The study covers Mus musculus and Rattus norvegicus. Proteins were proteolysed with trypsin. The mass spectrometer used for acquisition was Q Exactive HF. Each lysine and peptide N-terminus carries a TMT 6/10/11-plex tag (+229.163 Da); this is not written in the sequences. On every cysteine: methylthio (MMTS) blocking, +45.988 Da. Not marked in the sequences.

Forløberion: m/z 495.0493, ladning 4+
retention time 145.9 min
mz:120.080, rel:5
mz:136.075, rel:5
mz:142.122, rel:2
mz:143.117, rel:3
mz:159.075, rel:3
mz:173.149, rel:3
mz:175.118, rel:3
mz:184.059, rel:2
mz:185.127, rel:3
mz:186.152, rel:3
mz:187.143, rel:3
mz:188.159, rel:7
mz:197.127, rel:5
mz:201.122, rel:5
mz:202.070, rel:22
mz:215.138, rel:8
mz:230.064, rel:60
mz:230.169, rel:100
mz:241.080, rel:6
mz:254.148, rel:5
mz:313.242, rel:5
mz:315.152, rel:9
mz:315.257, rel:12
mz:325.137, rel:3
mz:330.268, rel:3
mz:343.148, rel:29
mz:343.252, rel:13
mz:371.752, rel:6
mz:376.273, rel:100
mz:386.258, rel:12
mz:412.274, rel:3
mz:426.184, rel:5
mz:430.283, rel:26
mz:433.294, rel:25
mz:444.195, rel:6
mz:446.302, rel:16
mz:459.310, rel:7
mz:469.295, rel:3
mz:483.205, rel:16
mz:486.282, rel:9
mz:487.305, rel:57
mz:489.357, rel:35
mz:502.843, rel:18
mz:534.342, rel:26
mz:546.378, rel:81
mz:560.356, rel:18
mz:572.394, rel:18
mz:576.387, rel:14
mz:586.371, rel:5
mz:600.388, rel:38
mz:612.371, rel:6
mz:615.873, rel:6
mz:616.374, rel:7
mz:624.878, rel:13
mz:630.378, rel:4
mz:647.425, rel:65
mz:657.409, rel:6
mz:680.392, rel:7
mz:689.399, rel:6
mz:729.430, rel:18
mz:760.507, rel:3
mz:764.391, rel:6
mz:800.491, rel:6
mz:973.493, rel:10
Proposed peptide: ISGLEEDLKTGK
Chance of being right: 99%
PTMs: only the fixed ones
Monoisotopic mass: 1976.1762 Da
Precursor error: -4.1 ppm
Share of listed intensity explained: 54%
Bonds covered: 11 of 11
Neutral mass: 1976.168 Da
What each peak is: {"y1": 376.273, "y2": 433.294, "y3": 534.342, "y4++": 446.302, "y5++": 502.843, "y6++": 560.356, "y7++": 624.878, "y8++": 689.399, "b1": 343.252, "b2": 430.283, "b3": 487.305, "b4": 600.388, "b5": 729.430, "b7": 973.493, "y7-H2O++": 615.873, "y8-H2O++": 680.392, "b2-H2O": 412.274, "b3-H2O": 469.295, "a1": 315.257, "a3": 459.310, "a4": 572.394, "internal TG": 159.075, "internal DLK": 586.371, "tag ion": 230.169, "y7-H2O++ iso1": 616.374}